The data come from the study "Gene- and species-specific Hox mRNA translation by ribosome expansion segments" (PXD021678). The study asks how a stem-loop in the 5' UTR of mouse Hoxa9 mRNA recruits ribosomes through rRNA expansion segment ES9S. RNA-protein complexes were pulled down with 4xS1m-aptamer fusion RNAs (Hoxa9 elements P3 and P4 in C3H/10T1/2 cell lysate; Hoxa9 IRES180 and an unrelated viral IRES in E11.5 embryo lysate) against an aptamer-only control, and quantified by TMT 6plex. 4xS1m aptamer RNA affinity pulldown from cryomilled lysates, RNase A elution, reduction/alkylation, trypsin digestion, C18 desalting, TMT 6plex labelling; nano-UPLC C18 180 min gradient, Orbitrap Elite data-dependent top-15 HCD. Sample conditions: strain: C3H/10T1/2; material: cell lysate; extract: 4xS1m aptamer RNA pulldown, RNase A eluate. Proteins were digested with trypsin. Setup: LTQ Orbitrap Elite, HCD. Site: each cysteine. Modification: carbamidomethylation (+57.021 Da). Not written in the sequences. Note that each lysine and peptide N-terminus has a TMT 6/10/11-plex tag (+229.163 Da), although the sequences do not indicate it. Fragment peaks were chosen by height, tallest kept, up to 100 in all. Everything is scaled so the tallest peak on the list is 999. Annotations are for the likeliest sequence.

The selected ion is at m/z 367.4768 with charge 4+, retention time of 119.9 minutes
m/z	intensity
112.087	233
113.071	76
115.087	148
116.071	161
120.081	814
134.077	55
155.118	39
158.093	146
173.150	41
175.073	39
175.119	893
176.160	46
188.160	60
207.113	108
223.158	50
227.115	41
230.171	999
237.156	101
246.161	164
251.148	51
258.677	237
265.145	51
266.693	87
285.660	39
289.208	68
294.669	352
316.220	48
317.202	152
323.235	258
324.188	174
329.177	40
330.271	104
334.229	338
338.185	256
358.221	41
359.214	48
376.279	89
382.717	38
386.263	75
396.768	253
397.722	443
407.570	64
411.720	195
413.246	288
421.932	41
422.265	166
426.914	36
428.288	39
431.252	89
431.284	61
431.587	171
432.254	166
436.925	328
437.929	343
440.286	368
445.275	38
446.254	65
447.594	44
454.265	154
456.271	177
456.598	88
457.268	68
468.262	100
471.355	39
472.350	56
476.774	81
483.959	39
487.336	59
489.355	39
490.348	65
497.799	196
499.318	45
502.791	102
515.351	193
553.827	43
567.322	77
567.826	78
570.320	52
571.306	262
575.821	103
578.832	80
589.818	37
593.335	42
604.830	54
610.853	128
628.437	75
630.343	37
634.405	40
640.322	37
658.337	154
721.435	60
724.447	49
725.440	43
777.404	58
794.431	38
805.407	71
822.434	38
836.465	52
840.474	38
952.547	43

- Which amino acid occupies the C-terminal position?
  R (arginine).

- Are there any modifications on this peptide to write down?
  No modifications to list.

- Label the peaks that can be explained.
  m/z 175.119: y_1 +R
m/z 266.693: y_2^2+ +K
m/z 323.235: y_3^2+ +L
m/z 396.768: y_4^2+ +F
m/z 440.286: y_5^2+ +S
m/z 497.799: y_6^2+ +D
m/z 317.202: b_1 +S
m/z 237.156: b_2^2+ +R
m/z 294.669: b_3^2+ +D
m/z 338.185: b_4^2+ +S
m/z 822.434: b_5 +F
m/z 411.720: b_5^2+
m/z 468.262: b_6^2+ +L
m/z 158.093: y_1-NH3
m/z 515.351: y_2-NH3
m/z 628.437: y_3-NH3
m/z 431.284: y_5-H2O^2+
m/z 570.320: b_3-H2O
m/z 571.306: b_3-NH3
m/z 285.660: b_3-H2O^2+
m/z 658.337: b_4-NH3
m/z 329.177: b_4-H2O^2+
m/z 805.407: b_5-NH3
m/z 289.208: a_1
m/z 112.087: imm(R-NH3)
m/z 120.081: imm(F)
m/z 230.171: whole tag

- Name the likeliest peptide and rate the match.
  1) SRDSFLKR (confidence 0.99)